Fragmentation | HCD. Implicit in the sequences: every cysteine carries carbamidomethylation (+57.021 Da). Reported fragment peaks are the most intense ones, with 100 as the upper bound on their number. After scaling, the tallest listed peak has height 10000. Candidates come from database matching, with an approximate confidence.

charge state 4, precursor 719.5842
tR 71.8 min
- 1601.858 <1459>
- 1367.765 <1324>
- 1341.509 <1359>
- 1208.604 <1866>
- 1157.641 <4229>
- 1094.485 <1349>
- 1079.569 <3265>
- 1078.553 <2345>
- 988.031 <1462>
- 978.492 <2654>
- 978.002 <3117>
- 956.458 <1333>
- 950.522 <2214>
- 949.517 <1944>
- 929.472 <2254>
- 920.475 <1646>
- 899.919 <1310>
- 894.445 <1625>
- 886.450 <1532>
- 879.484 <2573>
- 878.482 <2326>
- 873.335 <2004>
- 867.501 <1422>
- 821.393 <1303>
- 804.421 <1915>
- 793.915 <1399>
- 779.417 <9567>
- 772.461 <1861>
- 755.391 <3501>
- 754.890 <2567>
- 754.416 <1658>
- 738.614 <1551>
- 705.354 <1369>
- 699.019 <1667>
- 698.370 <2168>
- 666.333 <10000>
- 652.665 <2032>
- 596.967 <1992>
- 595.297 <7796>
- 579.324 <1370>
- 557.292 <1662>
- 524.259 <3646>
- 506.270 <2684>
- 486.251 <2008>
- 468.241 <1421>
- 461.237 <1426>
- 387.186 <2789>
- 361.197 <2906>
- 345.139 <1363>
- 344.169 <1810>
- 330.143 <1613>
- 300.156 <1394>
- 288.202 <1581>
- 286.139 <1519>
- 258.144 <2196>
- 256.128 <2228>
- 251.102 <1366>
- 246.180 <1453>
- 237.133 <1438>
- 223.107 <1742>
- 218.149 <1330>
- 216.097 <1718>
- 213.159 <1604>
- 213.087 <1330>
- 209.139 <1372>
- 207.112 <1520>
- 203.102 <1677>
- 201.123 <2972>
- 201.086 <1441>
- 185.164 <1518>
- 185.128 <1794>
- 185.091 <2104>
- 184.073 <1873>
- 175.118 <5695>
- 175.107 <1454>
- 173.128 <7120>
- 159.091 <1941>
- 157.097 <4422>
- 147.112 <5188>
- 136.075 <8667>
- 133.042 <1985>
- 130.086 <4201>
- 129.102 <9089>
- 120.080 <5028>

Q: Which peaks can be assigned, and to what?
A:
133.042  Imm-C(cam)
136.075  Imm-Y
159.091  Imm-W
173.128  a2
175.118  y1
201.123  b2
258.144  b3
286.139  internal GEV
300.156  internal LGE
344.169  y2-NH3
345.139  internal SQE
361.197  y2
387.186  b4
468.241  b5-H2O
486.251  b5
524.259  y3
557.292  b6
595.297  y4
666.333  y5
779.417  y6
878.482  y7
879.484  y7 13C
949.517  y8
950.522  y8 13C

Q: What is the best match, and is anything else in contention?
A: SLGEVACGYADGCLSQEEAVLAAYWR
Chance of being right: 99%
Lower-ranked matches: -

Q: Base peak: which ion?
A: m/z 666.333 is labelled y5, which refers to the last 5 residues (AAYWR), charge 1+.

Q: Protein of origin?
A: Fatty acid synthase (FASN, P49327), residues 581 to 606.

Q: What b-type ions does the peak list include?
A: b2, b3, b4, b5 and b6.

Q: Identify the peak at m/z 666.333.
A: Assignment for m/z 666.333: y5, i.e. the last 5 residues (AAYWR), charge 1+.